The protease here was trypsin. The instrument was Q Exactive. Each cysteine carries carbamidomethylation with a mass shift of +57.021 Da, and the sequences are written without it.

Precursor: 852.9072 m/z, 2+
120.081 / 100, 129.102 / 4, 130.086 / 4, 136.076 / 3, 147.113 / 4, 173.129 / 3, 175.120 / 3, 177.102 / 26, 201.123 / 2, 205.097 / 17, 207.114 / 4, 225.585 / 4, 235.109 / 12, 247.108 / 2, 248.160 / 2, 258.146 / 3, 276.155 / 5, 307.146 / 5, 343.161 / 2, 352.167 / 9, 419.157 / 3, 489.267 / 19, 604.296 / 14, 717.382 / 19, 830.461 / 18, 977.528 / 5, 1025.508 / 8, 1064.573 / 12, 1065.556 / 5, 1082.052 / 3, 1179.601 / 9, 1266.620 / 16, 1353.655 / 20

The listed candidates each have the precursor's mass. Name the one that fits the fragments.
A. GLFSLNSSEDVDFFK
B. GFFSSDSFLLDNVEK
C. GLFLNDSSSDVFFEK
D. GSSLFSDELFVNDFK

B: GFFSSDSFLLDNVEK. b and y ions with a match: 1 for A, 13 for B, 2 for C and 1 for D.

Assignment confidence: very high, 99%
Annotated peaks:
imm. F	120.081
y1-H2O	129.102
y1-NH3	130.086
y1	147.113
a2	177.102
b2	205.097
internal FS-CO	207.114
internal FS	235.109
y2-H2O	258.146
y2	276.155
internal LDN	343.161
b3	352.167
y4	489.267
y5	604.296
y6	717.382
y7	830.461
y8	977.528
y9	1064.573
y10	1179.601
y11	1266.620
y12	1353.655